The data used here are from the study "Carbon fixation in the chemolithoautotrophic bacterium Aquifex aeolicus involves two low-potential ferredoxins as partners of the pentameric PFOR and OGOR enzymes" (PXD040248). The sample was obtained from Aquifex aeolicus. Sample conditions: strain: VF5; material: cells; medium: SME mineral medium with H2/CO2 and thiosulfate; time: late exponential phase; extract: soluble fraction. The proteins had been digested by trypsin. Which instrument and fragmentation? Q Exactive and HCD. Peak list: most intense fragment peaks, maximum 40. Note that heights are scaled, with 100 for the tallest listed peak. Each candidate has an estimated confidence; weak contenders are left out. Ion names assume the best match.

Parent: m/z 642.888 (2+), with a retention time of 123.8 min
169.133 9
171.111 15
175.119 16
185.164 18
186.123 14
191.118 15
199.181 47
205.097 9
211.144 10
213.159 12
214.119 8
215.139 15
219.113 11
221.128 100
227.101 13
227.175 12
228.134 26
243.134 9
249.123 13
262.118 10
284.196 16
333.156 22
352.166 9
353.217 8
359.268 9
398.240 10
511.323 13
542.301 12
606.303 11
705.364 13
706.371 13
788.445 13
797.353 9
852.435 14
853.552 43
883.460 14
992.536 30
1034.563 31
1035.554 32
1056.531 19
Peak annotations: y8 at 853.552, b3 at 333.156, a2 at 191.118, b2 at 219.113
Sequence: AFNVPIIVAVNK
Posterior probability: 90%
Modified residues: none
Elemental formula: C61H101N15O15
Explained intensity: 12%
Bonds covered: 3 of 11
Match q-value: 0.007
Protein: Translation initiation factor IF-2 (infB, O67825)
Protein's organism: Aquifex aeolicus
Precursor neutral mass: 1283.761 Da